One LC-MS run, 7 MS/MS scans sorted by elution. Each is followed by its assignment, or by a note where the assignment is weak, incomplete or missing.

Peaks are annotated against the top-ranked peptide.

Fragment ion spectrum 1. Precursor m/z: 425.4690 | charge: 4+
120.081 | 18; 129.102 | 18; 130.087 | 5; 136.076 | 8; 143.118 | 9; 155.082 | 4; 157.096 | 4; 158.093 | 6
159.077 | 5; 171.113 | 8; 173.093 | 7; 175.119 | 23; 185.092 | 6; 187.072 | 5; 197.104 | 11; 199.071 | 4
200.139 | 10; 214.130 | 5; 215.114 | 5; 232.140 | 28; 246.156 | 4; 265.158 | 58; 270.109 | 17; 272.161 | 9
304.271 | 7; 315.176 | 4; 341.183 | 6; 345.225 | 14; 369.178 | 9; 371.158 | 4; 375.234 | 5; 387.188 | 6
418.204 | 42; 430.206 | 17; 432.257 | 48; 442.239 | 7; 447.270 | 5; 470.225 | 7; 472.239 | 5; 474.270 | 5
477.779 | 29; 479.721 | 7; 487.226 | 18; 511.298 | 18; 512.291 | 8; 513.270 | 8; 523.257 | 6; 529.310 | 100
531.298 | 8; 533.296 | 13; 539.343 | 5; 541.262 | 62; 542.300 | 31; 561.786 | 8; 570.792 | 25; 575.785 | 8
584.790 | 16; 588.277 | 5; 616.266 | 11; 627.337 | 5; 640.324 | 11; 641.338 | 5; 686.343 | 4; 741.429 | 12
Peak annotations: nothing assigned
Call: unassigned

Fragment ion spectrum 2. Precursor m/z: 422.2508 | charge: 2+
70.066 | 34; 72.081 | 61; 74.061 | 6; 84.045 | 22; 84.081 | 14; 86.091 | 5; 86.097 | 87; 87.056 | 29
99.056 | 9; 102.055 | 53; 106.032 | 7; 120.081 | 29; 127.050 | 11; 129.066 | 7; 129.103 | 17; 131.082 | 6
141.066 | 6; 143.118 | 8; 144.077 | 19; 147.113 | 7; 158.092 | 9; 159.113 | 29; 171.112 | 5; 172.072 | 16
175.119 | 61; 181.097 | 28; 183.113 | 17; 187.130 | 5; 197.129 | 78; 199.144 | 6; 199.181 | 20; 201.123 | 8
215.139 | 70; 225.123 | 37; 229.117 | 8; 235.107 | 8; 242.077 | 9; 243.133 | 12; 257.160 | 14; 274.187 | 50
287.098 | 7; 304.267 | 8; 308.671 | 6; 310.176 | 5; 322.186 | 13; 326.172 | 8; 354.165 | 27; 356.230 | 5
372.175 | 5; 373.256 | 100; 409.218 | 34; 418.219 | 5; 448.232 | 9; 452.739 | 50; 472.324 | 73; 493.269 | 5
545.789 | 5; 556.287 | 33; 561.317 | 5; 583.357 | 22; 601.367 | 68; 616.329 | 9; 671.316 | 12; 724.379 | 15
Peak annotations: y1 +R = 175.119, y2 +V = 274.187, y3 +V = 373.256, y4 +V = 472.324, y5 +E = 601.367, b2 +EL = 243.133, b3 +E = 372.175, y1-NH3 = 158.092, y2-NH3 = 257.160, y3-NH3 = 356.230, y5-H2O = 583.357, b2-H2O = 225.123, b3-H2O = 354.165, a1 = 102.055, a2 = 215.139, int(VV) = 199.144, int(EV-CO) = 201.123, int(EV) = 229.117, imm V = 72.081, imm E-H2O = 84.045, imm L/I = 86.097
Call: ELEVVVR
Probability: 0.80

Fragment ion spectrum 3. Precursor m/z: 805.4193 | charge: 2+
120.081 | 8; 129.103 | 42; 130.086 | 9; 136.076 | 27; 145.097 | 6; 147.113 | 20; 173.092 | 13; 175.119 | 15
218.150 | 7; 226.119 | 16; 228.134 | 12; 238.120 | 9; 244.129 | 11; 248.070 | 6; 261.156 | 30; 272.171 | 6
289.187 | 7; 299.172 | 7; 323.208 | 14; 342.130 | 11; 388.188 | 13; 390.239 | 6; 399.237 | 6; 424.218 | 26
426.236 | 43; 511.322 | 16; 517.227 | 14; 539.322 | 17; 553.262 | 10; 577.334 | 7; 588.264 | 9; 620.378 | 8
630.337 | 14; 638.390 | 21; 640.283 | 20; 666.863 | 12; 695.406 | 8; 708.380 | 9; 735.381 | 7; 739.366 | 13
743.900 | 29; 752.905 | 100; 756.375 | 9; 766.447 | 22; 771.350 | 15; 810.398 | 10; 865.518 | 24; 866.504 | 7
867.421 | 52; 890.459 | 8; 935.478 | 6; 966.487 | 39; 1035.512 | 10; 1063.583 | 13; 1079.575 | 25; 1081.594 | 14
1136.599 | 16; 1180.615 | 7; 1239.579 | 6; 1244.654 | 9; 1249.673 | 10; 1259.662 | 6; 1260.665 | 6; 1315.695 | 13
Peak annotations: nothing assigned
Call: no peptide assigned

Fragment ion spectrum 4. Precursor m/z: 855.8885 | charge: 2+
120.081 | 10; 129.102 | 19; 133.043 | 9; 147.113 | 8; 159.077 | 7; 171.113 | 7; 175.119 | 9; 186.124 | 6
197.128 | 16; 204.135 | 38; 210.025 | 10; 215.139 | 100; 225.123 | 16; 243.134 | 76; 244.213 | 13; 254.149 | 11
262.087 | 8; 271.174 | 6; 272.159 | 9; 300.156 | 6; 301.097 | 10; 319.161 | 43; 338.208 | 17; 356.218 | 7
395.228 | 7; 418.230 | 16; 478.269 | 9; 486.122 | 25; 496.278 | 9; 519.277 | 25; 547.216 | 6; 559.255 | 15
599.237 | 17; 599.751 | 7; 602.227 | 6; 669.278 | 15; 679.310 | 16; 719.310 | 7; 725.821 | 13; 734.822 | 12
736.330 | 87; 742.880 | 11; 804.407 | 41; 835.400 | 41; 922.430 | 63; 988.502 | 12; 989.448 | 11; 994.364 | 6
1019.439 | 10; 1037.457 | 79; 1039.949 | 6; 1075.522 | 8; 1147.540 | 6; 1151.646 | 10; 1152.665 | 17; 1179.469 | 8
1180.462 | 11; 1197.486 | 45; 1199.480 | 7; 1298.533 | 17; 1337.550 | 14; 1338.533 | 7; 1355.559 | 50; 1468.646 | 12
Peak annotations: nothing assigned
Call: unidentified

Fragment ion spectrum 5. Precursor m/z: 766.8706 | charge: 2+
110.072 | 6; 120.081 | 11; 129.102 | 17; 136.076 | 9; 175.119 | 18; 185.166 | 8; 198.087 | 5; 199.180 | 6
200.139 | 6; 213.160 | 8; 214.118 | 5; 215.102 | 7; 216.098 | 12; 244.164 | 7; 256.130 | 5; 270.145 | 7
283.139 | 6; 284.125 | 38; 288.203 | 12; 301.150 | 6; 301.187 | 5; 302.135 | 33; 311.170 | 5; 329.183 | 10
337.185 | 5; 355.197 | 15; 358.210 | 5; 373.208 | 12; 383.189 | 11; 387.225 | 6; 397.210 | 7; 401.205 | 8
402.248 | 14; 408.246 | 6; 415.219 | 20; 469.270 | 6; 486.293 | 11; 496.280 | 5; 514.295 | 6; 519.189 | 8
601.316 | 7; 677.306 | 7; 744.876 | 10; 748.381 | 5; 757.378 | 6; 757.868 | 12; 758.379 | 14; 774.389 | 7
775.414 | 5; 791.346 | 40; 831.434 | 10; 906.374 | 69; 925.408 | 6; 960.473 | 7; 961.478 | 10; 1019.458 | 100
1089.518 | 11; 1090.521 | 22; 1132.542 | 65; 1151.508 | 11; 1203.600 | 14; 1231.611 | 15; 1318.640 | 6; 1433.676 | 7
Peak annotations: nothing assigned
Call: none found
Several fragments fit a peptide of similar m/z: NTLIEEGGSGVALDR/2 at m/z 765.89, with y1 = 175.119, b2 = 216.098, b3 = 329.183, b7 = 757.378, y9 = 831.434, y10 = 960.473, y11 = 1089.518

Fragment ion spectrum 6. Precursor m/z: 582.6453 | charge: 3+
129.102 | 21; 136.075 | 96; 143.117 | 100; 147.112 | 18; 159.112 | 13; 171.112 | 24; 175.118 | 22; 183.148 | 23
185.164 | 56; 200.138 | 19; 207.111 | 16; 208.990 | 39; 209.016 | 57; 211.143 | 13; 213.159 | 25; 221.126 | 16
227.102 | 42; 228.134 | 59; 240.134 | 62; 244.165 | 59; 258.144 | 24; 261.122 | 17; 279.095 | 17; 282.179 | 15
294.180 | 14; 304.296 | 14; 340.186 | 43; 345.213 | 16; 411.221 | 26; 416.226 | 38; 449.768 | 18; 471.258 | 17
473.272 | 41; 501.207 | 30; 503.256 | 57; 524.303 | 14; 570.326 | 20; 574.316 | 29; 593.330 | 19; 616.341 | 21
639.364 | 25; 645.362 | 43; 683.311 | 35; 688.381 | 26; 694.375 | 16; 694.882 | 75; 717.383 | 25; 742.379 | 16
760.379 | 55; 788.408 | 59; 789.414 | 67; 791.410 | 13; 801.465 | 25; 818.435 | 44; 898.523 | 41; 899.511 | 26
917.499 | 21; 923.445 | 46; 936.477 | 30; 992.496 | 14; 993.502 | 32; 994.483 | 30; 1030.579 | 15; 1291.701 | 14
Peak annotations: y1 +K = 147.112, y2 +P = 244.165, y3 +T = 345.213, y5 +GA = 473.272, y6 +T = 574.316, y7 +A = 645.362, y8 +D = 760.379, y9 +Y = 923.445, y10 +A = 994.483, b2 +IV = 213.159, b6 = 639.364, y1-H2O = 129.102, y5-H2O 2+ = 228.134, y8-H2O = 742.379, b3-H2O = 282.179, a2 = 185.164, int(LPE) = 340.186, int(PELA) = 411.221, imm Y = 136.075
Call: IVSLPELAYDATGATPK
Probability: 0.90
Cleavages seen: 11 of 16
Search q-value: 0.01
From protein: AMP-binding enzyme domain-containing protein (TGGT1_247760, S7WH93)
Protein positions: 578-594
Looks chimeric with: HSEFISFPIELAVEK/3 at m/z 582.64, with b4 = 501.207, y6 = 688.381, y7 = 801.465, y8 = 898.523

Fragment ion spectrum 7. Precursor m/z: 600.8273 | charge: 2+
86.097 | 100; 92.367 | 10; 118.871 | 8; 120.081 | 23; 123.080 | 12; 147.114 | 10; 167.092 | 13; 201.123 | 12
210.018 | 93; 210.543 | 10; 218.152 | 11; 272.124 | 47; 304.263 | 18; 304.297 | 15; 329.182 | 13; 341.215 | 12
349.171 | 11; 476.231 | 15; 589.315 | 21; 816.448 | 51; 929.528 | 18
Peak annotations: nothing assigned
Call: unidentified

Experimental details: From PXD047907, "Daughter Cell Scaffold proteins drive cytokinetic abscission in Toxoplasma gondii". The sample material stems from Toxoplasma gondii GT1. Experimental condition: material: tachyzoites. Enzyme: trypsin. These spectra were measured on Q Exactive.